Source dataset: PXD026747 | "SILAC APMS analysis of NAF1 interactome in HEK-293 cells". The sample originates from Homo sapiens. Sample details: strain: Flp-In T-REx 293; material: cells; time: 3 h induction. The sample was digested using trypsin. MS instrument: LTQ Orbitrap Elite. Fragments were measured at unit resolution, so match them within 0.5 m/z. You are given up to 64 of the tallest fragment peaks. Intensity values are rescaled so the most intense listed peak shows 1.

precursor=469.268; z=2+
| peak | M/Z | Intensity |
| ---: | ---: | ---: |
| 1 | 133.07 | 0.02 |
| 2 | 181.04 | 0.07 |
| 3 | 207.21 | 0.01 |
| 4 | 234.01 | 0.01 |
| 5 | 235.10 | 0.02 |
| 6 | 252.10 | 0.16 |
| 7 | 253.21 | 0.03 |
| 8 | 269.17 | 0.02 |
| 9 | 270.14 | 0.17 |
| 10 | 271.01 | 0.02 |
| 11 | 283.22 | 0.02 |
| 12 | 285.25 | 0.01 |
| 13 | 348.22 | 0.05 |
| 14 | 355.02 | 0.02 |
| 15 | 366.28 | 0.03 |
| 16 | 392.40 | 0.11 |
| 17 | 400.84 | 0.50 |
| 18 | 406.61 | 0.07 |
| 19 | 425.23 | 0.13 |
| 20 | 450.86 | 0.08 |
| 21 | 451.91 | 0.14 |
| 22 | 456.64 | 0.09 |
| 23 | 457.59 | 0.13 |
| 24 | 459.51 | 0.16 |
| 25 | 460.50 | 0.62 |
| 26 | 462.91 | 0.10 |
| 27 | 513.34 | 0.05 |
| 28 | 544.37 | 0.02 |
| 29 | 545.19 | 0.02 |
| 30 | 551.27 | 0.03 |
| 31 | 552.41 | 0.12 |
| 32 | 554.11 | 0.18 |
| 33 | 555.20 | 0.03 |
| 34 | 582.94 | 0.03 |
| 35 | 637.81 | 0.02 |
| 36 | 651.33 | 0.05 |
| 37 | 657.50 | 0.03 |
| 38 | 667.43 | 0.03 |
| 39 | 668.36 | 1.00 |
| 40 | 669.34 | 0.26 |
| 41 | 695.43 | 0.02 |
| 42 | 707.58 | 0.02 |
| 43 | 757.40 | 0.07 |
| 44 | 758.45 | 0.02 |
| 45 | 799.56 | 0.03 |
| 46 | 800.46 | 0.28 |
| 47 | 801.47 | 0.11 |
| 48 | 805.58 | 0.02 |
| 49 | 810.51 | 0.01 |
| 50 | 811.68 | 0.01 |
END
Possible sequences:
* HK[+4.0251]NEMLR[+6.0201], 99%
Molecular formula: C32[13C]6H62[2H]4N14O11S
Calculated mass: 936.5209 Da
Matched intensity: 67%
Bonds covered: 4 of 6
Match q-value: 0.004
Stretches of unproven order: N3-E4, M5-L6
Peak annotations:
m/z 181.04: y1+
m/z 425.23: y3+
m/z 668.36: y5+
m/z 800.46: y6+
m/z 400.84: y6++
m/z 270.14: b2+
m/z 513.34: b4+
m/z 757.40: b6+
m/z 651.33: y5-NH3+
m/z 252.10: b2-H2O+
m/z 366.28: b3-H2O+
m/z 460.50: p-H2O++
m/z 669.34: y5+ M+1
m/z 758.45: b6+ M+1
m/z 801.47: y6+ M+1